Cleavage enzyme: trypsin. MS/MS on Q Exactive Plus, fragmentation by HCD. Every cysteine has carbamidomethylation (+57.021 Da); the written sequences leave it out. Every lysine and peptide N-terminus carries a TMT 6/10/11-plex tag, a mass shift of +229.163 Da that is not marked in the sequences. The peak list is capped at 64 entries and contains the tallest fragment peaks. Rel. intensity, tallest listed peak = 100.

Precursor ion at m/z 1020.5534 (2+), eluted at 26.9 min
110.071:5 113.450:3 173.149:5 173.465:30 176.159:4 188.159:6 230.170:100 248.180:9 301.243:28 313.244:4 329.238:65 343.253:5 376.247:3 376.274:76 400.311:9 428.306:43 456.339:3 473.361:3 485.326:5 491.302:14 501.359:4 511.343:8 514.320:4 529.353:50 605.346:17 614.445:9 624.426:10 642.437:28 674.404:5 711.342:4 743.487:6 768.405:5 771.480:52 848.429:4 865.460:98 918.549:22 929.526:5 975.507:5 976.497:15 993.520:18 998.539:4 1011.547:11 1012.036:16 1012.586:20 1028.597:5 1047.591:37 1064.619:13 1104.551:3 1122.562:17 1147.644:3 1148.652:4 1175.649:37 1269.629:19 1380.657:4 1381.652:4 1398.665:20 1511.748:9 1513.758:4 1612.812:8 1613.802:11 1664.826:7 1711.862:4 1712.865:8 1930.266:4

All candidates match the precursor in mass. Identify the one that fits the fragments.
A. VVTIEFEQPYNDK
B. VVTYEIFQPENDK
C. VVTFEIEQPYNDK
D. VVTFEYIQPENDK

A, i.e. VVTIEFEQPYNDK.

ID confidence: 0.99
Peak assignments: 230.170 whole tag, 301.243 a1, 329.238 b1, 376.274 y1, 400.311 a2, 428.306 b2, 491.302 y2, 501.359 a3, 511.343 b3-H2O, 529.353 b3, 605.346 y3, 614.445 a4, 624.426 b4-H2O, 642.437 b4, 743.487 a5, 768.405 y4, 771.480 b5, 848.429 y5-NH3, 865.460 y5, 918.549 b6, 975.507 y6-H2O, 976.497 y6-NH3, 993.520 y6, 1011.547 precursor-H2O 2+, 1012.036 precursor-NH3 2+, 1047.591 b7, 1104.551 y7-H2O, 1122.562 y7, 1175.649 b8, 1269.629 y8, 1380.657 y9-H2O, 1381.652 y9-NH3, 1398.665 y9, 1511.748 y10, 1612.812 y11, 1613.802 y11 M+1, 1664.826 b12, 1711.862 y12, 1712.865 y12 M+1